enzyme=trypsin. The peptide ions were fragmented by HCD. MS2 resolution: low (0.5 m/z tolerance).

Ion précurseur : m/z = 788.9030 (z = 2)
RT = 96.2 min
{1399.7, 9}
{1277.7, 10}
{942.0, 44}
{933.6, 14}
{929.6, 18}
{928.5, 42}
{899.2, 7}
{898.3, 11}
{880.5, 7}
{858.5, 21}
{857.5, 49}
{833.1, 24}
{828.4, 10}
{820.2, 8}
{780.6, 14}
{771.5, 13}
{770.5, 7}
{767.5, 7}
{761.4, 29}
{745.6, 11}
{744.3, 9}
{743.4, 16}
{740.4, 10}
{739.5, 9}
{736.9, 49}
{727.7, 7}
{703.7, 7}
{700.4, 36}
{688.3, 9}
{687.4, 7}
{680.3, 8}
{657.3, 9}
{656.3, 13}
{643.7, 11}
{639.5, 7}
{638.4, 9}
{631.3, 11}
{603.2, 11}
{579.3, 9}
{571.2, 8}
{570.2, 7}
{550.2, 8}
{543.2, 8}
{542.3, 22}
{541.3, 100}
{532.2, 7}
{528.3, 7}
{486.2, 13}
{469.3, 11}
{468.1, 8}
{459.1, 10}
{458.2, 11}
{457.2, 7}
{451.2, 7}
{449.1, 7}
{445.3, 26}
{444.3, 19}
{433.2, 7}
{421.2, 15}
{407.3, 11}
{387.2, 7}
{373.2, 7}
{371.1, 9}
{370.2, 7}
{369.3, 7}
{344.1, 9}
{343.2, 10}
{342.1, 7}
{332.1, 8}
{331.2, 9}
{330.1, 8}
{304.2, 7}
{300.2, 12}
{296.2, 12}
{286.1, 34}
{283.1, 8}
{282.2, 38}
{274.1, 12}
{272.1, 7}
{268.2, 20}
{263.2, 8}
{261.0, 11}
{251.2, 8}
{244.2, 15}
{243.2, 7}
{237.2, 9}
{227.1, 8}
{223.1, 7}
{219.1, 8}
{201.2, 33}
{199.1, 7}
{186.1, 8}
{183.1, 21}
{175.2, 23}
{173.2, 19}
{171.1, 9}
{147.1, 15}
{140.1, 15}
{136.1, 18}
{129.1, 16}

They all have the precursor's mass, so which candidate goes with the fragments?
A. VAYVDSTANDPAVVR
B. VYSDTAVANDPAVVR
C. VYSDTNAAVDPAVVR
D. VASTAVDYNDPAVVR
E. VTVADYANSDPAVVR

Which one? E, VTVADYANSDPAVVR.

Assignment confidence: very strong, 99%
Fragment assignments:
Imm-Y	136.1
a2	173.2
y1	175.2
b2-H2O	183.1
b2	201.2
a3	272.1
y2	274.1
b3-H2O	282.2
b3	300.2
a4	343.2
b4	371.1
y3	373.2
y4	444.3
a5	458.2
b5	486.2
y5	541.3
y5 iso1	542.3
b6-H2O	631.3
y6-H2O	638.4
y6	656.3
y14²⁺	739.5
y7	743.4
y7 iso1	744.3
y8	857.5
y8 iso1	858.5
y9	928.5
y9 iso1	929.6
y12	1277.7